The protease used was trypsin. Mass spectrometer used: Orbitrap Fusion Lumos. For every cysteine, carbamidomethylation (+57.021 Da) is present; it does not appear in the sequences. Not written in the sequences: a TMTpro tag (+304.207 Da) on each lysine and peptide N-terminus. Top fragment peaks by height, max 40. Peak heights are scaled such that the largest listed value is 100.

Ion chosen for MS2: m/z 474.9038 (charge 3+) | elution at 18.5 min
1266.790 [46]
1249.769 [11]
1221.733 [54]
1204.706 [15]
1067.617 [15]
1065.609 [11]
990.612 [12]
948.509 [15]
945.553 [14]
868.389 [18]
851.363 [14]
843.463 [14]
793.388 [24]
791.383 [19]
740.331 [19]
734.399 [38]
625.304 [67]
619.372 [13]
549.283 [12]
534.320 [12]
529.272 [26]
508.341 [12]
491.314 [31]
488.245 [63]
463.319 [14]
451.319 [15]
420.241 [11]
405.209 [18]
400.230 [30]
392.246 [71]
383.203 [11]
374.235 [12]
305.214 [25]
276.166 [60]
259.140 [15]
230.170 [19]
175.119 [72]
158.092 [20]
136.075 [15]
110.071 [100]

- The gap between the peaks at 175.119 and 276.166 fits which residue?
  The residue matching the gap of 101.047 is threonine (T), residue mass 101.048.

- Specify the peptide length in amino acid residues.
  9 residues.

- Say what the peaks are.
  y1 at 175.119, y2 at 276.166, y3 at 405.209, b1 at 392.246, b2 at 491.314, b3 at 619.372, b4 at 734.399, y1-17 at 158.092, y2-17 at 259.140, y4-64 at 488.245, y5-64 at 625.304, y6-64 at 740.331, y7-64 at 868.389, a2 at 463.319, Imm-H at 110.071, cleaved tag at 305.214

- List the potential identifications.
  SVQDHM[Oxidation]ETR
Assignment confidence: fairly confident, 85%
Other contenders: SVQDH[Oxidation]METR - doubtful, 15%
Too few site-determining ions to place the modification firmly.

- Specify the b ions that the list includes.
  b1, b2, b3 and b4.

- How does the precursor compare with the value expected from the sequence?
  The error is +0.1 ppm, given a calculated m/z of 474.9037.

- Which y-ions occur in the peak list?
  y1, y2 and y3.

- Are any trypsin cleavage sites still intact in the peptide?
  Count: 0.